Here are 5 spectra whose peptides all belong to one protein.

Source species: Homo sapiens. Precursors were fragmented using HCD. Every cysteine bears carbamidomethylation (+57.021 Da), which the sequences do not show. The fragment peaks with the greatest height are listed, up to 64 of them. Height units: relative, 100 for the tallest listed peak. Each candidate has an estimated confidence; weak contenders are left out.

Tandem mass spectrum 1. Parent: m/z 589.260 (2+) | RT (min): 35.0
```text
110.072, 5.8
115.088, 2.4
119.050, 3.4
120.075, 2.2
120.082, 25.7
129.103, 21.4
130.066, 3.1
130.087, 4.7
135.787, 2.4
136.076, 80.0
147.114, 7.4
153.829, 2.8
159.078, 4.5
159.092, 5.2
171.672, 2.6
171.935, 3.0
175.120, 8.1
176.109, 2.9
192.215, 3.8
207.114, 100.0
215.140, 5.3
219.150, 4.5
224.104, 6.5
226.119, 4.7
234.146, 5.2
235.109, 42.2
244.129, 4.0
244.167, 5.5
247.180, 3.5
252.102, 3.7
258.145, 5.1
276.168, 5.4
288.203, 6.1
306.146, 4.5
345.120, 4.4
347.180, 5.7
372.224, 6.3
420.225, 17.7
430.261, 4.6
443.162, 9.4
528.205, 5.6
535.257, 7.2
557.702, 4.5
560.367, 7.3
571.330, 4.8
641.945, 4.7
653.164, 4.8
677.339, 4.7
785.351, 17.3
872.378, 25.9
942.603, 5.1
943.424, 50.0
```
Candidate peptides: {"AYASSYDWSK": "high, 90%"}
Fragment annotation:
207.114 → a2
136.076 → Imm-Y
943.424 → y8
235.109 → b2
872.378 → y7
129.103 → y1-H2O
420.225 → y3
785.351 → y6
147.114 → y1
535.257 → y4
234.146 → y2
159.092 → Imm-W
130.087 → y1-NH3
159.078 → int AS
306.146 → b3

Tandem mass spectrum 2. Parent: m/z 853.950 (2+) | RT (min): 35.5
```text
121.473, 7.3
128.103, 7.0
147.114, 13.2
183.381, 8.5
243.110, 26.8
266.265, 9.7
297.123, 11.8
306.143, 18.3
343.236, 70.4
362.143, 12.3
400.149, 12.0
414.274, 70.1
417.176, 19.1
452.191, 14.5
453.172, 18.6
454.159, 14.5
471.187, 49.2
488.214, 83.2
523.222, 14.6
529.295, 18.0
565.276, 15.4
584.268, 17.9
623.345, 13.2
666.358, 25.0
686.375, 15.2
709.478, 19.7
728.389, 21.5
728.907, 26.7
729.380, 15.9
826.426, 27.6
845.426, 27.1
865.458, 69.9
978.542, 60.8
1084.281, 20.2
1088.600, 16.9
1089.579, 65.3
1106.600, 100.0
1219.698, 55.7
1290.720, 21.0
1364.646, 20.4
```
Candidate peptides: {"SSNQAIQIAQHDAPVK": "very high, 99%"}
Fragment annotation:
1106.600 → y10
488.214 → b5
343.236 → y3
414.274 → y4
865.458 → y8
1089.579 → y10-NH3
978.542 → y9
1219.698 → y11
471.187 → b5-NH3
845.426 → parent-NH3²⁺
243.110 → int NQ
666.358 → y6
1290.720 → y12
1364.646 → b13
417.176 → b4
529.295 → y5
584.268 → b6-NH3
1088.600 → y10-H2O
452.191 → int AQHD
147.114 → y1
400.149 → b4-NH3

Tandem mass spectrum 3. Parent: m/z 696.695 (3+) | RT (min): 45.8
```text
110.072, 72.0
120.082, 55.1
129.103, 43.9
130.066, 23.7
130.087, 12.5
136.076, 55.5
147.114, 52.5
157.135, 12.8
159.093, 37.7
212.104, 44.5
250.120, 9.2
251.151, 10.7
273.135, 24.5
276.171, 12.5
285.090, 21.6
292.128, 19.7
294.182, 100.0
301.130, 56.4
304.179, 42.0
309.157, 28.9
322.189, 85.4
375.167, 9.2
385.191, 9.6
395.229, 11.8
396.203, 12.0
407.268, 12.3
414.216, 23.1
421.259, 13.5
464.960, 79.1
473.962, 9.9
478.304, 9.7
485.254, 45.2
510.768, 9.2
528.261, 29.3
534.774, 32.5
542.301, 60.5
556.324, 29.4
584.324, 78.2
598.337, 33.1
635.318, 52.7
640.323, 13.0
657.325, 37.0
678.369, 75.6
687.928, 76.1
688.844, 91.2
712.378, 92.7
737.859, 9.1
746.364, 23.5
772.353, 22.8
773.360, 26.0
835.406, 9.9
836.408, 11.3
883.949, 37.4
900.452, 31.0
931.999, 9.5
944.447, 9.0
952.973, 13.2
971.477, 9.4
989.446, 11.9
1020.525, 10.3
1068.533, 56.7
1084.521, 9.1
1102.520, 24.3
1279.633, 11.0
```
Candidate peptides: {"AIHYINPPNPAKDN[+0.9840]FTFK": "very high, 99%"}
Fragment annotation:
294.182 → y2
712.378 → b6
688.844 → y12²⁺
322.189 → b3
110.072 → Imm-H
542.301 → y4
1068.533 → y9
301.130 → int HY
136.076 → Imm-Y
120.082 → Imm-F
635.318 → y16³⁺
147.114 → y1
485.254 → b4
212.104 → int NP
129.103 → y1-H2O
304.179 → b3-H2O
883.949 → y15²⁺
657.325 → y5
598.337 → b5
534.774 → y9²⁺
900.452 → y7
528.261 → int HYIN
309.157 → int NPP
273.135 → int HY-CO
414.216 → int IHY
772.353 → y6
640.323 → y11²⁺
157.135 → a2
130.087 → y1-NH3
276.171 → y2-H2O
395.229 → y3
1279.633 → y11
251.151 → int IH
1020.525 → b9
971.477 → y8
510.768 → b9²⁺

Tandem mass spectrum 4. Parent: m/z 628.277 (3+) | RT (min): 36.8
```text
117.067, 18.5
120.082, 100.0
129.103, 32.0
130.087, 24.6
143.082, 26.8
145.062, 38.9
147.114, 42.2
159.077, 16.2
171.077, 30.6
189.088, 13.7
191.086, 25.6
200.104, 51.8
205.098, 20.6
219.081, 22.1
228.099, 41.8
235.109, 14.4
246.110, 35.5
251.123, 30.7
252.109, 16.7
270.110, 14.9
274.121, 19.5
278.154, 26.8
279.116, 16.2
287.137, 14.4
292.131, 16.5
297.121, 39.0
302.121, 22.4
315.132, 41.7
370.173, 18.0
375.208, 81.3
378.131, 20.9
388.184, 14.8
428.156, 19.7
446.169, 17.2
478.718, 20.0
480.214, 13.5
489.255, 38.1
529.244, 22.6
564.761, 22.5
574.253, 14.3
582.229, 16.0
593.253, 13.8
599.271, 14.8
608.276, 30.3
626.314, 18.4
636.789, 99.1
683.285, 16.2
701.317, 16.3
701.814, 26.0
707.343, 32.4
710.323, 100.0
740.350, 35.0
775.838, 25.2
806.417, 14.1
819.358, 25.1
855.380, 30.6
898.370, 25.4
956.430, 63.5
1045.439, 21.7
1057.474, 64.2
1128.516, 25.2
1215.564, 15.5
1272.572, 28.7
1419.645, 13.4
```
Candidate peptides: {"SGTSMFGSATTDNHNPMK": "very high, 99%"}
Fragment annotation:
120.082 → Imm-F
710.323 → y13²⁺
636.789 → y12²⁺
375.208 → y3
1057.474 → y9
956.430 → y8
147.114 → y1
228.099 → b3-H2O
315.132 → b4-H2O
145.062 → b2
489.255 → y4
246.110 → b3
740.350 → y6
129.103 → y1-H2O
251.123 → int MF-CO
171.077 → int TS-H2O
855.380 → y7
608.276 → y11²⁺
1272.572 → y12
278.154 → y2
701.814 → y13-NH3²⁺
191.086 → int SM-CO
1128.516 → y10
775.838 → y14²⁺
819.358 → y15²⁺
130.087 → y1-NH3
529.244 → y9²⁺
564.761 → y10²⁺
219.081 → int SM
205.098 → int FG
478.718 → y8²⁺
274.121 → int FGS-H2O
117.067 → a2
626.314 → y5
446.169 → b5-H2O
252.109 → int NH
292.131 → int FGS
701.317 → y13-H2O²⁺
279.116 → int MF
159.077 → int GT
1215.564 → y11
599.271 → y11-H2O²⁺
189.088 → int TS
1419.645 → y13

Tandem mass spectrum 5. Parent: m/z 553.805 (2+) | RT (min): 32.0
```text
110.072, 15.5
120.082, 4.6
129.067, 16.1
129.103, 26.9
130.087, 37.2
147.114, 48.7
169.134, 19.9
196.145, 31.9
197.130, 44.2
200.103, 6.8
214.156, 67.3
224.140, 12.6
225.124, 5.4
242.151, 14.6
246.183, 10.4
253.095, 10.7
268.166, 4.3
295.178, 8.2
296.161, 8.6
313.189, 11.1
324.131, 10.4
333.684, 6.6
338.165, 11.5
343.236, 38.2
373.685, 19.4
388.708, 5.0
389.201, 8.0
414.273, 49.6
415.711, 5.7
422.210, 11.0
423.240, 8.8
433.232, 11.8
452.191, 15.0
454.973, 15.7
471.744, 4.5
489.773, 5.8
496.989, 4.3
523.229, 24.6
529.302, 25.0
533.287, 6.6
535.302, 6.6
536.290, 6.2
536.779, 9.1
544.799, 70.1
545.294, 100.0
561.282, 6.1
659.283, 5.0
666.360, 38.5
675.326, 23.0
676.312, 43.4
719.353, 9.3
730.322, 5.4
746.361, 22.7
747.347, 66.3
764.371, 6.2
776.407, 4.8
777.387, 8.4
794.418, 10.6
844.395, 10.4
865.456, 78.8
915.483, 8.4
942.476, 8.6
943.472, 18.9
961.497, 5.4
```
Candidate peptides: {"QIAQHDAPVK": "very high, 99%"}
Fragment annotation:
545.294 → parent-NH3²⁺
865.456 → y8
544.799 → parent-H2O²⁺
214.156 → a2
747.347 → b7-NH3
414.273 → y4
147.114 → y1
197.130 → int PV
676.312 → b6-NH3
666.360 → y6
343.236 → y3
130.087 → y1-NH3
129.103 → y1-H2O
529.302 → y5
675.326 → b6-H2O
746.361 → b7-H2O
169.134 → int PV-CO
373.685 → b7-H2O²⁺
943.472 → b9-NH3
110.072 → Imm-H
452.191 → int AQHD
242.151 → b2
224.140 → b2-H2O
433.232 → y8²⁺
338.165 → b6-H2O²⁺
313.189 → b3
422.210 → b8-H2O²⁺
253.095 → int HD
794.418 → y7
844.395 → b8-NH3
246.183 → y2
324.131 → int HDA
423.240 → b4-H2O
296.161 → b3-NH3
942.476 → b9-H2O
777.387 → y7-NH3
295.178 → b3-H2O
389.201 → y7-NH3²⁺
200.103 → int AQ
333.684 → y6²⁺
764.371 → b7
561.282 → b5-NH3
489.773 → y9²⁺
225.124 → b2-NH3
388.708 → y7-H2O²⁺
776.407 → y7-H2O
471.744 → b9-H2O²⁺
268.166 → int APV

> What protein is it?
mRNA export factor RAE1 (RAE1, P78406).

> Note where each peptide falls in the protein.
SGTSMFGSATTDNHNPMK (13-30), SSNQAIQIAQHDAPVK (116-131), QIAQHDAPVK (122-131), AIHYINPPNPAKDNFTFK (241-258), AYASSYDWSK (331-340).

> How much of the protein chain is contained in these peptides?
Coverage by residue: 62 of 368 (17%).